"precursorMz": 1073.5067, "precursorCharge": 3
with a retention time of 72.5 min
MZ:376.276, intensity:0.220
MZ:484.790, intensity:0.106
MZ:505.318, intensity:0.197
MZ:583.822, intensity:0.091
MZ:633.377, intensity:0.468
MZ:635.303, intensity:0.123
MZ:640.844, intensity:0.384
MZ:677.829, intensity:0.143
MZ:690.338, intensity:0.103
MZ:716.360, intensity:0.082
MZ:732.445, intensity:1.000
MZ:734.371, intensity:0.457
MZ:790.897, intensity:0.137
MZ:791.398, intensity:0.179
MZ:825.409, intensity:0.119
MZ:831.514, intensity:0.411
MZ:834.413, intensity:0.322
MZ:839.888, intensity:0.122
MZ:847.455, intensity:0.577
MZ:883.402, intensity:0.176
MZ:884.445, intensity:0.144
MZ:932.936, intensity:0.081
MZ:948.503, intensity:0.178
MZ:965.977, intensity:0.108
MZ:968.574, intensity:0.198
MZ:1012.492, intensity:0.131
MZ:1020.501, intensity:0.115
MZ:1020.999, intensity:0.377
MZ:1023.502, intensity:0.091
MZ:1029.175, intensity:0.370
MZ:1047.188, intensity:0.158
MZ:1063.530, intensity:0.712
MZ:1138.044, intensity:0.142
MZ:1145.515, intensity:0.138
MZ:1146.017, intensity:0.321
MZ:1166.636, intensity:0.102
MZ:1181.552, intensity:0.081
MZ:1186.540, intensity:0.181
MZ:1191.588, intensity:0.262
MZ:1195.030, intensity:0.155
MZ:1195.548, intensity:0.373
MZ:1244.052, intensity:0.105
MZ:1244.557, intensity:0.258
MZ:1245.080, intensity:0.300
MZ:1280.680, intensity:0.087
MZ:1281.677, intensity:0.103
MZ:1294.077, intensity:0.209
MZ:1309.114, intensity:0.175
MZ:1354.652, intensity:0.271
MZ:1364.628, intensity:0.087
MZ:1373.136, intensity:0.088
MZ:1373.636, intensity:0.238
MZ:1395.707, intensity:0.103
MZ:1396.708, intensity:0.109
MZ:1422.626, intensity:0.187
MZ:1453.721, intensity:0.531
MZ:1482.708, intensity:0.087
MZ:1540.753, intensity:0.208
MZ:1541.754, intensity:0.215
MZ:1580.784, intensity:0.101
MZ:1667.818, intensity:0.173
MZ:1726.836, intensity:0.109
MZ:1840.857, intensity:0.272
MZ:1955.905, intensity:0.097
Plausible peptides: {"[TMT6plex]-C[Carbamidomethyl]GSTVITDQYVSGQDNS[Phospho]EHVVQEK[TMT6plex]": "99%"}
Mods: a TMT 6/10/11-plex tag on the N-terminus, carbamidomethylation on C1, phosphorylation on S17 and a TMT 6/10/11-plex tag on K24 | Chemical formula: C126[13C]8H215N34[15N]2O51PS | Precursor error: -0.7 ppm | Explained intensity: 70% | Bonds covered: 16 of 23 | Organism: Plasmodium falciparum | Order not fixed by the main ion series: C1-T4, G13-D15, N16-E18
Matched peaks: 376.276 y1 | 505.318 y2 | 633.377 y3 | 732.445 y4 | 831.514 y5 | 968.574 y6 | 484.790 y6(2+) | 839.888 y12(2+) | 883.402 y13(2+) | 932.936 y14(2+) | 1186.540 y18(2+) | 635.303 b4 | 734.371 b5 | 847.455 b6 | 948.503 b7 | 1063.530 b8 | 1191.588 b9 | 1354.652 b10 | 1453.721 b11 | 1540.753 b12 | 1840.857 b15 | 1166.636 y8-H3PO4 | 583.822 y8-H3PO4(2+) | 1280.680 y9-H3PO4 | 640.844 y9-H3PO4(2+) | 1395.707 y10-H3PO4 | 1580.784 y12-H3PO4 | 790.897 y12-H3PO4(2+) | 1667.818 y13-H3PO4 | 834.413 y13-H3PO4(2+) | 716.360 b5-H2O | 1145.515 b19-H3PO4(2+) | 1373.136 b23-H3PO4(2+) | 791.398 y12-H3PO4(2+)+i | 1146.017 b19-H3PO4(2+)+i | 1281.677 y9-H3PO4+i | 1373.636 b23-H3PO4(2+)+i | 1396.708 y10-H3PO4+i | 1541.754 b12+i

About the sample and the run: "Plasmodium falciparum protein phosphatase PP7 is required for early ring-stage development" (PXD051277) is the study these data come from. The material is from Plasmodium falciparum 3D7. Experimental condition: strain: 3D7 DiCre PP7-HA:loxP; material: schizonts (saponin-lysed parasite pellet); medium: RPMI 1640 with Albumax II in human erythrocytes; extract: SMOAC phosphopeptide enrichment, basic reversed-phase fractionation; tmt channels: vehicle (DMSO) vs rapamycin-induced PP7 disruption, 5 each; fraction: fraction 4. Protease used: trypsin. Mass spectrometer Orbitrap Eclipse, fragmentation CID.